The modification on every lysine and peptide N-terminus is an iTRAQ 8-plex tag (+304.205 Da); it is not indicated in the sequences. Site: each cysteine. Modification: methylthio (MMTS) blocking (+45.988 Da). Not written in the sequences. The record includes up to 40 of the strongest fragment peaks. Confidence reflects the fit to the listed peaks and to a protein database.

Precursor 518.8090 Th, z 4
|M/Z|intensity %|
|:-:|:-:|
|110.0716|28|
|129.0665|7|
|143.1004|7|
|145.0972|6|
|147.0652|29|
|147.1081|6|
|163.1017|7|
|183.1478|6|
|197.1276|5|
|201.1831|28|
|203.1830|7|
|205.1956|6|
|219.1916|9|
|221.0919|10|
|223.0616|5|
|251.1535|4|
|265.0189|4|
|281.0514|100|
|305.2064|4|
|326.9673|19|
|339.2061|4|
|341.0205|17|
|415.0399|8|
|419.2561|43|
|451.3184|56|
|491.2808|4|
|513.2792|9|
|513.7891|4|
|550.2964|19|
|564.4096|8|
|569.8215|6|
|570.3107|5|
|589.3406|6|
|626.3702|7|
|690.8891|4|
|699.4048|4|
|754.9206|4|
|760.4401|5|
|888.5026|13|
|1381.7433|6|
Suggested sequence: NMPLQHLLEQIK
How sure: 99%
PTMs: only the fixed ones
Formula: C79[13C]14H158N24[15N]2O24S
Theoretical neutral mass: 2071.2073 Da
Precursor mass error: -0.2 ppm
Explained intensity: 39%
Cleavages seen: 10 of 11
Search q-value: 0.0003
Organism: Homo sapiens
Fragment matches: 451.3184: y1, 419.2561: b1, 110.0716: imm H, 550.2964: b2, 888.5026: b5, 513.2792: b6(2+), 564.4096: y2, 626.3702: b8(2+), 569.8215: b7(2+), 760.4401: b4, 339.2061: int(PLQ), 690.8891: b9(2+), 754.9206: b10(2+)

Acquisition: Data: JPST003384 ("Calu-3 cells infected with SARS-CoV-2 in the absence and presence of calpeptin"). Organism of origin: Homo sapiens. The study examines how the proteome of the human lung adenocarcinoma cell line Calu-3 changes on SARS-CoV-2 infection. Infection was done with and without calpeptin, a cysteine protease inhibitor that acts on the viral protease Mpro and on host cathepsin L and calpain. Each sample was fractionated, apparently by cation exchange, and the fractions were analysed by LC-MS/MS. Conditions of this sample: strain: Calu-3; material: cells. The proteins had been digested by trypsin. The mass spectrometer used for acquisition was TripleTOF 5600.